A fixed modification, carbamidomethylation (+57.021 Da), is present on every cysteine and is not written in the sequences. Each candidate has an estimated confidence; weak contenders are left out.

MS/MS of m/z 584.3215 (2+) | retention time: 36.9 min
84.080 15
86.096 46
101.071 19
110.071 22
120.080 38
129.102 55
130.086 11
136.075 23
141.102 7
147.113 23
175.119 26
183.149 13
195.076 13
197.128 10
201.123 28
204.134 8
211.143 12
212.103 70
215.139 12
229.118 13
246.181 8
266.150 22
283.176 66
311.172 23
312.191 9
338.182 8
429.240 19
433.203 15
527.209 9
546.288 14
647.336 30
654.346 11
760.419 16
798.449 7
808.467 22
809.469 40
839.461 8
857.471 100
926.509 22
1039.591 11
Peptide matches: {"[Delta:H(2)C(2)]-QGVPLTLNDGK": "fair, 80%", "something else": "speculative, 20%"}
Neutral mass: 1166.628 Da
What each peak is: imm. K-NH3 (84.080); imm. L/I (86.096); imm. Q (101.071); y(1)-H2O (129.102); y(1)-NH3 (130.086); y(1) (147.113); int(PL-CO) (183.149); b(2)-NH3 (195.076); int(VP) (197.128); y(2) (204.134); int(PL) (211.143); b(2) (212.103); int(LT) (215.139); a(3) (283.176); b(3) (311.172); int(PLT) (312.191); y(8)^2 (429.240); y(4) (433.203); y(5) (546.288); y(6) (647.336); int(PLTLND) (654.346); y(7) (760.419); y(8)-H2O (839.461); y(8) (857.471)

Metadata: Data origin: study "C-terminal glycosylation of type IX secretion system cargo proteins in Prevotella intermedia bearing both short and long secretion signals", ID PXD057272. The sample was sourced from Prevotella intermedia ATCC 25611 = DSM 20706. Sample conditions: strain: ATCC 25611; medium: brain-heart infusion and tryptic soy broth with hemin, vitamin K and cysteine; time: 24 h growth. Proteins were subjected to digestion with trypsin. Which instrument? Orbitrap Fusion Lumos.